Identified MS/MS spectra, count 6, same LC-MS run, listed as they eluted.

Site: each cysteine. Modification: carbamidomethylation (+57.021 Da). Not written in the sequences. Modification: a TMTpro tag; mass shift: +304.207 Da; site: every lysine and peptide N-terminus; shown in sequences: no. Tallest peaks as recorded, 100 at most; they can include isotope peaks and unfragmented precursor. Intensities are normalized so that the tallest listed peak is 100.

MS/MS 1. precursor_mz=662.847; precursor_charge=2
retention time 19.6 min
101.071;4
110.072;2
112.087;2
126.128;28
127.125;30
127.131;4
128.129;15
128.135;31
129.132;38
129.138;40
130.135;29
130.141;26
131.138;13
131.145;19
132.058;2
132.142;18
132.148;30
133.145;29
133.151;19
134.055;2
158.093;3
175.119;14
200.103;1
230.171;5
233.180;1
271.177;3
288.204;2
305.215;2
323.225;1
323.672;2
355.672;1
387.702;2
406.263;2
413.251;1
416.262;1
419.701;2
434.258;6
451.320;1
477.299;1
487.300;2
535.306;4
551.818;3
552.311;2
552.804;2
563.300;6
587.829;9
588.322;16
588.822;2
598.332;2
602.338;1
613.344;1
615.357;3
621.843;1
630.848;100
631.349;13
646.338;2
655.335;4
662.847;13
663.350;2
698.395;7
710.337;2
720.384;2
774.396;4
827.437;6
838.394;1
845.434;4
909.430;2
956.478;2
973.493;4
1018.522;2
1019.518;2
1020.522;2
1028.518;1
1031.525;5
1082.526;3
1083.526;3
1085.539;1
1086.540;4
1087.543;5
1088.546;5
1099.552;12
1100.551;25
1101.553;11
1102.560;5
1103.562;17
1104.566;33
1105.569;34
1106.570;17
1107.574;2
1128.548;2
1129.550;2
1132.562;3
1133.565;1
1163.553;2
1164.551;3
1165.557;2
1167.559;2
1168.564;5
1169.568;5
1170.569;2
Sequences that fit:
1. EEM(+15.99)QAQLR, 90%
Peak labels:
- 175.119: y1
- 288.204: y2
- 416.262: y3
- 487.300: y4
- 615.357: y5
- 434.258: b1
- 563.300: b2
- 710.337: b3
- 838.394: b4
- 909.430: b5
- 158.093: y1-NH3
- 271.177: y2-NH3
- 598.332: y5-NH3
- 698.395: y6-CH4SO
- 827.437: y7-CH4SO
- 646.338: b3-CH4SO
- 774.396: b4-CH4SO
- 845.434: b5-CH4SO
- 973.493: b6-CH4SO
- 1132.562: b7-H2O
- 406.263: a1
- 535.306: a2
- 630.848: precursor-CH4SO++
- 662.847: precursor++
- 101.071: Imm-Q
- 112.087: Imm-R-NH3
- 305.215: whole tag
- 126.128: tag reporter
- 127.125: tag reporter
- 127.131: tag reporter
- 128.129: tag reporter
- 128.135: tag reporter
- 129.132: tag reporter
- 129.138: tag reporter
- 130.135: tag reporter
- 130.141: tag reporter
- 131.138: tag reporter
- 131.145: tag reporter
- 132.142: tag reporter
- 132.148: tag reporter
- 133.145: tag reporter
- 133.151: tag reporter
- 631.349: precursor-CH4SO++ M+1
- 663.350: precursor++ M+1
- 1133.565: b7-H2O M+1

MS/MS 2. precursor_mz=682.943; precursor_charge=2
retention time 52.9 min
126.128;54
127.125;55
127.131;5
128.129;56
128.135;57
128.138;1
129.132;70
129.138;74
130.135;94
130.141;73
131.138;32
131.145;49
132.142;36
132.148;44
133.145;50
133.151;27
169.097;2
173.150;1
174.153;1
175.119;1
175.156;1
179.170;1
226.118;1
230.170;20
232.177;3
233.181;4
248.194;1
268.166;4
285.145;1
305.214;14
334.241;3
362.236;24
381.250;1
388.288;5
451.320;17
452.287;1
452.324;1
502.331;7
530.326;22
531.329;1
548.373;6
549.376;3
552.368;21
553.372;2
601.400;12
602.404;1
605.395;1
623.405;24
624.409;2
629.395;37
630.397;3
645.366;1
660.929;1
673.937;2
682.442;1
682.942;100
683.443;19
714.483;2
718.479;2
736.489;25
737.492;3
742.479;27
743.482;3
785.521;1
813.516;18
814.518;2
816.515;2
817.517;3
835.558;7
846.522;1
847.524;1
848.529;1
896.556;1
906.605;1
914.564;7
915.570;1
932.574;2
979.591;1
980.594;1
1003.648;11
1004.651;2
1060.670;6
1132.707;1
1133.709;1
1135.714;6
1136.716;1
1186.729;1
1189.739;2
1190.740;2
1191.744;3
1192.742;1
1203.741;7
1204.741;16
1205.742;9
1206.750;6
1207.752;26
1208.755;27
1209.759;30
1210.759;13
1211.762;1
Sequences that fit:
1. GPAVLATK, 99%
Peak labels:
- 451.320: y1
- 552.368: y2
- 623.405: y3
- 736.489: y4
- 835.558: y5
- 1003.648: y7
- 502.331: y7++
- 362.236: b1
- 530.326: b3
- 629.395: b4
- 742.479: b5
- 813.516: b6
- 914.564: b7
- 605.395: y3-H2O
- 718.479: y4-H2O
- 896.556: b7-H2O
- 334.241: a1
- 601.400: a4
- 714.483: a5
- 785.521: a6
- 673.937: precursor-H2O++
- 682.942: precursor++
- 169.097: internal PA
- 268.166: internal PAV
- 381.250: internal PAVL
- 452.287: internal PAVLA
- 305.214: whole tag
- 126.128: tag reporter
- 127.125: tag reporter
- 127.131: tag reporter
- 128.129: tag reporter
- 128.135: tag reporter
- 128.138: tag reporter
- 129.132: tag reporter
- 129.138: tag reporter
- 130.135: tag reporter
- 130.141: tag reporter
- 131.138: tag reporter
- 131.145: tag reporter
- 132.142: tag reporter
- 132.148: tag reporter
- 133.145: tag reporter
- 133.151: tag reporter
- 452.324: y1 M+1
- 531.329: b3 M+1
- 553.372: y2 M+1
- 602.404: a4 M+1
- 624.409: y3 M+1
- 630.397: b4 M+1
- 683.443: precursor++ M+1
- 737.492: y4 M+1
- 743.482: b5 M+1
- 814.518: b6 M+1
- 915.570: b7 M+1
- 1004.651: y7 M+1

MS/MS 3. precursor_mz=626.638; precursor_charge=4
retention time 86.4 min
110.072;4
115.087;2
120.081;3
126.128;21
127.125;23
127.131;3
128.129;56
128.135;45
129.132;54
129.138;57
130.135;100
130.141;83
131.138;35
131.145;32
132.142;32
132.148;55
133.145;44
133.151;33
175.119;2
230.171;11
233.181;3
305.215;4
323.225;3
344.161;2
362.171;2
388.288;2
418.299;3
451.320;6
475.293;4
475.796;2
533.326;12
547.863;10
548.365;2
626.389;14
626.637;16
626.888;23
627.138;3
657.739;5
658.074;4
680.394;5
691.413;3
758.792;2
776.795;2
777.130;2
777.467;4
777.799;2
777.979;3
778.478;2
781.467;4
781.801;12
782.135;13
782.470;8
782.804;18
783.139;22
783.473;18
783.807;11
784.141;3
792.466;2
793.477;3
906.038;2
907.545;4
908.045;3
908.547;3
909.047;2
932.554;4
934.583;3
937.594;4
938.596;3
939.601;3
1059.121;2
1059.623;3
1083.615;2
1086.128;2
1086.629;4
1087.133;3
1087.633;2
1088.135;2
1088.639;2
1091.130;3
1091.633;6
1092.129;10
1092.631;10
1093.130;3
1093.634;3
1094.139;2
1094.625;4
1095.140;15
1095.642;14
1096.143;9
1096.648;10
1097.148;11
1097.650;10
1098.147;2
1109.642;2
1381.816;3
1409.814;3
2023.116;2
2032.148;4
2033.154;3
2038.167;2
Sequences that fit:
1. LDFLRPYTVPNKK, 99%
Peak labels:
- 451.320: y1
- 547.863: y4++
- 777.979: y8++
- 657.739: y11+++
- 418.299: b1
- 533.326: b2
- 680.394: b3
- 793.477: b4
- 475.293: b5++
- 1409.814: b9
- 932.554: b5-NH3
- 1381.816: a9
- 626.637: precursor++++
- 344.161: internal PYT-H2O
- 362.171: internal PYT
- 120.081: Imm-F
- 305.215: whole tag
- 126.128: tag reporter
- 127.125: tag reporter
- 127.131: tag reporter
- 128.129: tag reporter
- 128.135: tag reporter
- 129.132: tag reporter
- 129.138: tag reporter
- 130.135: tag reporter
- 130.141: tag reporter
- 131.138: tag reporter
- 131.145: tag reporter
- 132.142: tag reporter
- 132.148: tag reporter
- 133.145: tag reporter
- 133.151: tag reporter
- 475.796: b5++ M+1
- 548.365: y4++ M+1
- 626.888: precursor++++ M+1
- 627.138: precursor++++ M+2
- 658.074: y11+++ M+1
- 778.478: y8++ M+1

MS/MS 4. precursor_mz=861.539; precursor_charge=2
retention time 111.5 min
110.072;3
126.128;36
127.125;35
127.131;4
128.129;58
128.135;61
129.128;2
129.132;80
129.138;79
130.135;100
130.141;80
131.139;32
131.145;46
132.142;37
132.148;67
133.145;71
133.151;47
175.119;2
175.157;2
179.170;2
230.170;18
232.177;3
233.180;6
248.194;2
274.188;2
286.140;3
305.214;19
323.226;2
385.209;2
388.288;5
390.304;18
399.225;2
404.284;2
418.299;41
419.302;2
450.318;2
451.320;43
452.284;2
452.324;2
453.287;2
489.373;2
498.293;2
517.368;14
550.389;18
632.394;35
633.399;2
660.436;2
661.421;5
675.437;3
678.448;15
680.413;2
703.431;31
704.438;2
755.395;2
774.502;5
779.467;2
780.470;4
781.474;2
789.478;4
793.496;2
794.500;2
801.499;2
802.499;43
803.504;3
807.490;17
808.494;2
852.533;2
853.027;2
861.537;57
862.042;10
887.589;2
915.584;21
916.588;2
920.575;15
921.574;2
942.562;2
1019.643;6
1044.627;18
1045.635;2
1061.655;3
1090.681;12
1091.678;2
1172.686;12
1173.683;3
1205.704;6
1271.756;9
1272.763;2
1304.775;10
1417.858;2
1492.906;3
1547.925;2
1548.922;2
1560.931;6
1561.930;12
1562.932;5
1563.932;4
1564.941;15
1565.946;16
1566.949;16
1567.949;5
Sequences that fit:
1. IVDAVIEQVK, 99%
Peak labels:
- 451.320: y1
- 550.389: y2
- 678.448: y3
- 807.490: y4
- 920.575: y5
- 1019.643: y6
- 1090.681: y7
- 1205.704: y8
- 1304.775: y9
- 418.299: b1
- 517.368: b2
- 632.394: b3
- 703.431: b4
- 802.499: b5
- 915.584: b6
- 1044.627: b7
- 1172.686: b8
- 1271.756: b9
- 660.436: y3-H2O
- 661.421: y3-NH3
- 789.478: y4-H2O
- 390.304: a1
- 489.373: a2
- 675.437: a4
- 774.502: a5
- 887.589: a6
- 852.533: precursor-H2O++
- 861.537: precursor++
- 286.140: internal VDA
- 385.209: internal VDAV
- 399.225: internal DAVI
- 305.214: whole tag
- 126.128: tag reporter
- 127.125: tag reporter
- 127.131: tag reporter
- 128.129: tag reporter
- 128.135: tag reporter
- 129.128: tag reporter
- 129.132: tag reporter
- 129.138: tag reporter
- 130.135: tag reporter
- 130.141: tag reporter
- 131.139: tag reporter
- 131.145: tag reporter
- 132.142: tag reporter
- 132.148: tag reporter
- 133.145: tag reporter
- 133.151: tag reporter
- 419.302: b1 M+1
- 452.324: y1 M+1
- 633.399: b3 M+1
- 704.438: b4 M+1
- 803.504: b5 M+1
- 808.494: y4 M+1
- 853.027: precursor-H2O++ M+1
- 862.042: precursor++ M+1
- 916.588: b6 M+1
- 921.574: y5 M+1
- 1045.635: b7 M+1
- 1091.678: y7 M+1
- 1173.683: b8 M+1
- 1272.763: b9 M+1

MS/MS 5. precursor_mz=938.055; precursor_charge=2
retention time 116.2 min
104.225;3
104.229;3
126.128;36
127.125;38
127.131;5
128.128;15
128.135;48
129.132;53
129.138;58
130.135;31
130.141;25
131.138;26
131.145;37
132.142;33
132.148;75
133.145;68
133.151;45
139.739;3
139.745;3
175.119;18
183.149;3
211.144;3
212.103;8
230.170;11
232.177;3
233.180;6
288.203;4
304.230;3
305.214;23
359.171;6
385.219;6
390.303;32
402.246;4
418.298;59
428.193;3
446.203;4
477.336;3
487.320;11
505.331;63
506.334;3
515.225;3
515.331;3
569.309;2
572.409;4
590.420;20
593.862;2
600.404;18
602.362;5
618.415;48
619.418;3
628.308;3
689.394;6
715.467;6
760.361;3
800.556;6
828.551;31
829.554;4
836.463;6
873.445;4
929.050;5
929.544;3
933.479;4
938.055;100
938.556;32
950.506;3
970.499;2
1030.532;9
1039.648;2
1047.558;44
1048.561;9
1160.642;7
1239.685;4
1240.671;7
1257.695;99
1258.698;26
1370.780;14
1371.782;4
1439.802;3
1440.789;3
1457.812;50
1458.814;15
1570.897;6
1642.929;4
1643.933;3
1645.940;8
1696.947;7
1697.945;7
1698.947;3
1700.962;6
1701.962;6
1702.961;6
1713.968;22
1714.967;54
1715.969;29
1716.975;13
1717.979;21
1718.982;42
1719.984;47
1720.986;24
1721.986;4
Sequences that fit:
1. ISLPLPNFSSLNLR, 99%
Peak labels:
- 175.119: y1
- 288.203: y2
- 402.246: y3
- 515.331: y4
- 602.362: y5
- 689.394: y6
- 836.463: y7
- 950.506: y8
- 1047.558: y9
- 1160.642: y10
- 1257.695: y11
- 1370.780: y12
- 1457.812: y13
- 418.298: b1
- 505.331: b2
- 618.415: b3
- 715.467: b4
- 828.551: b5
- 1039.648: b7
- 385.219: y3-NH3
- 933.479: y8-NH3
- 1030.532: y9-NH3
- 1239.685: y11-H2O
- 1240.671: y11-NH3
- 1439.802: y13-H2O
- 487.320: b2-H2O
- 600.404: b3-H2O
- 390.303: a1
- 477.336: a2
- 590.420: a3
- 800.556: a5
- 929.050: precursor-H2O++
- 938.055: precursor++
- 183.149: internal LP-CO
- 211.144: internal LP
- 212.103: internal PN
- 359.171: internal PNF
- 446.203: internal PNFS
- 569.309: internal PLPNF
- 305.214: whole tag
- 126.128: tag reporter
- 127.125: tag reporter
- 127.131: tag reporter
- 128.128: tag reporter
- 128.135: tag reporter
- 129.132: tag reporter
- 129.138: tag reporter
- 130.135: tag reporter
- 130.141: tag reporter
- 131.138: tag reporter
- 131.145: tag reporter
- 132.142: tag reporter
- 132.148: tag reporter
- 133.145: tag reporter
- 133.151: tag reporter
- 506.334: b2 M+1
- 619.418: b3 M+1
- 829.554: b5 M+1
- 929.544: precursor-H2O++ M+1
- 938.556: precursor++ M+1
- 1048.561: y9 M+1
- 1258.698: y11 M+1
- 1371.782: y12 M+1
- 1458.814: y13 M+1

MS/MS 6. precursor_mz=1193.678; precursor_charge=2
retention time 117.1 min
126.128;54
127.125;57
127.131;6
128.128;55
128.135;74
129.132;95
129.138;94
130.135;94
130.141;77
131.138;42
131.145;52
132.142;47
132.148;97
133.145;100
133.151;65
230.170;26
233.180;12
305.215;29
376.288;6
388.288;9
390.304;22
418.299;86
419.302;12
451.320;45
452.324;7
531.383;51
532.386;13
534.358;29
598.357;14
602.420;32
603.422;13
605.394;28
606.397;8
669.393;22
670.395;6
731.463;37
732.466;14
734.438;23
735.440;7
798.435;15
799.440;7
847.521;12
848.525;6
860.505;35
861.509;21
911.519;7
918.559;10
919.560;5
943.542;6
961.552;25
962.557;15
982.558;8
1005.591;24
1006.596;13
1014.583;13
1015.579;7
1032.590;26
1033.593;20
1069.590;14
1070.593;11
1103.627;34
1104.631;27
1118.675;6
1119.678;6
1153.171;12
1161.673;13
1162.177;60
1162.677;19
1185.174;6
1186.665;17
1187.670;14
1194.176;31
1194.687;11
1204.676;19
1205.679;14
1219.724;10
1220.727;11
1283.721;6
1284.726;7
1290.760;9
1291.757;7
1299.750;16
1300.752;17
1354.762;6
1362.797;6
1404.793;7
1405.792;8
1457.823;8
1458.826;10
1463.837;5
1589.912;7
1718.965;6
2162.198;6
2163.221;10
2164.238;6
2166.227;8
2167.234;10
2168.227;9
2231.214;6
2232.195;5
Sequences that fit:
1. LLAEETAATISAIEAM(+15.99)K, 99%
Peak labels:
- 451.320: y1
- 598.357: y2
- 669.393: y3
- 798.435: y4
- 911.519: y5
- 982.558: y6
- 1069.590: y7
- 1283.721: y9
- 1354.762: y10
- 418.299: b1
- 531.383: b2
- 602.420: b3
- 731.463: b4
- 860.505: b5
- 961.552: b6
- 1032.590: b7
- 1103.627: b8
- 1204.676: b9
- 1404.793: b11
- 534.358: y2-CH4SO
- 605.394: y3-CH4SO
- 734.438: y4-CH4SO
- 847.521: y5-CH4SO
- 918.559: y6-CH4SO
- 1005.591: y7-CH4SO
- 1118.675: y8-CH4SO
- 1219.724: y9-CH4SO
- 1290.760: y10-CH4SO
- 943.542: b6-H2O
- 1014.583: b7-H2O
- 1186.665: b9-H2O
- 1299.750: b10-H2O
- 1457.823: b12-H2O
- 390.304: a1
- 1161.673: precursor-CH4SO++
- 305.215: whole tag
- 126.128: tag reporter
- 127.125: tag reporter
- 127.131: tag reporter
- 128.128: tag reporter
- 128.135: tag reporter
- 129.132: tag reporter
- 129.138: tag reporter
- 130.135: tag reporter
- 130.141: tag reporter
- 131.138: tag reporter
- 131.145: tag reporter
- 132.142: tag reporter
- 132.148: tag reporter
- 133.145: tag reporter
- 133.151: tag reporter
- 419.302: b1 M+1
- 452.324: y1 M+1
- 532.386: b2 M+1
- 603.422: b3 M+1
- 606.397: y3-CH4SO M+1
- 670.395: y3 M+1
- 732.466: b4 M+1
- 735.440: y4-CH4SO M+1
- 799.440: y4 M+1
- 848.525: y5-CH4SO M+1
- 861.509: b5 M+1
- 919.560: y6-CH4SO M+1
- 962.557: b6 M+1
- 1006.596: y7-CH4SO M+1
- 1015.579: b7-H2O M+1
- 1033.593: b7 M+1
- 1070.593: y7 M+1
- 1104.631: b8 M+1
- 1119.678: y8-CH4SO M+1
- 1187.670: b9-H2O M+1
- 1205.679: b9 M+1
- 1220.727: y9-CH4SO M+1
- 1284.726: y9 M+1
- 1291.757: y10-CH4SO M+1
- 1300.752: b10-H2O M+1
- 1405.792: b11 M+1
- 1458.826: b12-H2O M+1

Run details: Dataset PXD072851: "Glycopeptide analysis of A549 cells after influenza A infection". Sample details: organism: Homo sapiens; influenza A virus; strain: A549; material: cells; fraction: F13. Proteins were subjected to digestion with trypsin. The technique used to fragment the peptides was HCD.